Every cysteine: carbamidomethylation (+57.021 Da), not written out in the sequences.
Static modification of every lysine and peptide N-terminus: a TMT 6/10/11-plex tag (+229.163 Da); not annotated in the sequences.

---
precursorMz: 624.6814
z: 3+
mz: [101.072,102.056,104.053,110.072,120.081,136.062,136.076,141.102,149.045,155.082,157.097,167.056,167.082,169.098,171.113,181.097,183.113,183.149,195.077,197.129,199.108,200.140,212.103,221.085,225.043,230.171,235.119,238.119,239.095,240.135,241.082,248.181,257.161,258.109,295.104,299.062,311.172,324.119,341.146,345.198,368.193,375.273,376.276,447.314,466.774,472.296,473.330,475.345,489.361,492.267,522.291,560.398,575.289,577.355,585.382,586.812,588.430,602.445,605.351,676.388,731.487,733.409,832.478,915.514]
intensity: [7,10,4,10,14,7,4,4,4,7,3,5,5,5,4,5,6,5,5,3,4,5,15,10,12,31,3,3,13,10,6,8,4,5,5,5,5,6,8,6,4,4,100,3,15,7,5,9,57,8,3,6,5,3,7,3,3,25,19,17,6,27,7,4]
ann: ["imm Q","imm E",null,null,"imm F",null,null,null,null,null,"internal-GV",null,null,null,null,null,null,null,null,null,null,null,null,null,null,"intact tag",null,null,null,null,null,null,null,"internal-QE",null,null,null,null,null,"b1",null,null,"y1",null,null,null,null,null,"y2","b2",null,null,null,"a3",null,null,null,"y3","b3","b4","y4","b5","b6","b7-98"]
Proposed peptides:
1) DFLAGVT[Phospho]QELIK - 99%
Formula: C77[13C]8H141N16[15N]2O26P
Error: +0.7 ppm
Intensity explained: 55%
Bond coverage: 10 of 11
Measured neutral mass: 1871.022 Da

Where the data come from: The sample originates from Homo sapiens. Conditions of this sample: strain: MCF-7; material: cells; mixed conditions: estrogen; estrogen plus rapamycin. Source instrument: Q Exactive.